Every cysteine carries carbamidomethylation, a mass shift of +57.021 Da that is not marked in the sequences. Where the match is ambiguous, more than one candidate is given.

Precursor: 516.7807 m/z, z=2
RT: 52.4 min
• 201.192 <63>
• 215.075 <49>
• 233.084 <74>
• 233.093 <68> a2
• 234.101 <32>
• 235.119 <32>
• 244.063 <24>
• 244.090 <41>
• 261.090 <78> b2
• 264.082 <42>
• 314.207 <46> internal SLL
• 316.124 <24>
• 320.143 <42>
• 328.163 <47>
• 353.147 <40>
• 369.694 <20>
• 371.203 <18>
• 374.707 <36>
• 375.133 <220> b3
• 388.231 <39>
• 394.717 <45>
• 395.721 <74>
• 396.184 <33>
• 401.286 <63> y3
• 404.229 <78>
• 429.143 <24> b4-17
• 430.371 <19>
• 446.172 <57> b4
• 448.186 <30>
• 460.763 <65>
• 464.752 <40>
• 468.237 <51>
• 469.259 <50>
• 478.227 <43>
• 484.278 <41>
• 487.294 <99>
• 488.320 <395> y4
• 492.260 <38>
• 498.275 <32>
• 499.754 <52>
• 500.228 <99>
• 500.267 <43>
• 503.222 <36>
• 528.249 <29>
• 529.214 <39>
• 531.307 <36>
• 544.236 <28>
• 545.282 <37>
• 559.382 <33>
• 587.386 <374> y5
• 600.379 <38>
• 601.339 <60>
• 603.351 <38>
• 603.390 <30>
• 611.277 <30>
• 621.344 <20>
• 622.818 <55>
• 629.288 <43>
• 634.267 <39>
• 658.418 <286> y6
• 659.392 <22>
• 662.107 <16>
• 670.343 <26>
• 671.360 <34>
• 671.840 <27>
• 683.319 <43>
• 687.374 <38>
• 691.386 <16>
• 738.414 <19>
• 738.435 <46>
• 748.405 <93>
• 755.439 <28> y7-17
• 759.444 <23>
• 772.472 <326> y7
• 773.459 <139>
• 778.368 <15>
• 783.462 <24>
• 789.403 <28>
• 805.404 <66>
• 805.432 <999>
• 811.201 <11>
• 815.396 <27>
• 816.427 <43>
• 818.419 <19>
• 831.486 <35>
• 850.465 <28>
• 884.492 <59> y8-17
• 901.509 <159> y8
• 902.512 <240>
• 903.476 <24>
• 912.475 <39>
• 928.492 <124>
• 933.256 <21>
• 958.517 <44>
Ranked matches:
* MENAVSLLR: 0.99
Modified residues: none
Formula: C43H77N13O14S
Calculated monoisotopic mass: 1031.5434 Da
Error: +3.4 ppm
Matched intensity: 33%
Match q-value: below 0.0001
Source protein: Periplasmic beta-glucosidase (SAMN05444388_10454, A0A1M5M5I3)
Organism: Flavobacterium johnsoniae
Neutral mass: 1031.547 Da
Order taken from the database: L7-R9

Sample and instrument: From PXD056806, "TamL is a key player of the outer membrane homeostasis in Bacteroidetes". Sample from Flavobacterium johnsoniae. Recorded for this sample: medium: CYE medium. The peptides result from digestion with trypsin. The instrument used was timsTOF Pro.